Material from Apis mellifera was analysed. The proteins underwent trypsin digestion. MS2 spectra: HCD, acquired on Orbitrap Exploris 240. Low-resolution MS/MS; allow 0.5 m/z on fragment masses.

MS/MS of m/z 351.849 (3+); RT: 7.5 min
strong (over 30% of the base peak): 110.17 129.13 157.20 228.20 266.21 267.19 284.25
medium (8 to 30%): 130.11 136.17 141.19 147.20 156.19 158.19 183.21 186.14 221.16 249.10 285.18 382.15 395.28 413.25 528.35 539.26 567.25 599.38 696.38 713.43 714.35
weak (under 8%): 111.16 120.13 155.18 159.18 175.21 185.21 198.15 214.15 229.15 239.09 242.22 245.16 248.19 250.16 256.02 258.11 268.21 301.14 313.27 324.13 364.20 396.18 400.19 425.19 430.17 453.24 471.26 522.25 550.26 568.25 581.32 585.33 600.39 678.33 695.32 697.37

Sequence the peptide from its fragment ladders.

The neutral mass calculated from the precursor m/z 351.849 and charge 3+ is 1052.525 Da.

y ions in order from the C-terminus, measured from water plus a proton (19.018):
y1 147.20: +128.18 = K/Q
y2 284.25: +137.05 = H
y3 413.25: +129.00 = E
y4 528.35: +115.10 = D
y5 599.38: +71.03 = A
y6 713.43: +114.05 = N
Last y -> MH+ (whole peptide): 340.10 = residues left unassigned

Combined: {340.10}NADEH(K/Q). These steps give only the mass of each gap.

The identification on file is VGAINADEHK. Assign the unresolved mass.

The gap of 340.10 is VGAI, calculated 340.211.
Whole peptide: calculated 1052.525 Da, measured 1052.525.

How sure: 99%
Peak labels: 110.17 -> immonium H, 129.13 -> a2 or y1-H2O, 147.20 -> y1, 157.20 -> b2, 228.20 -> b3 or b5 2+, 266.21 -> y2-H2O, 267.19 -> y2-NH3, 284.25 -> y2, 395.28 -> y3-H2O, 396.18 -> y3-H2O isotope, 413.25 -> y3, 528.35 -> y4, 599.38 -> y5, 600.39 -> y5 isotope, 696.38 -> y6-NH3, 697.37 -> y6-NH3 isotope, 713.43 -> y6, 714.35 -> y6 isotope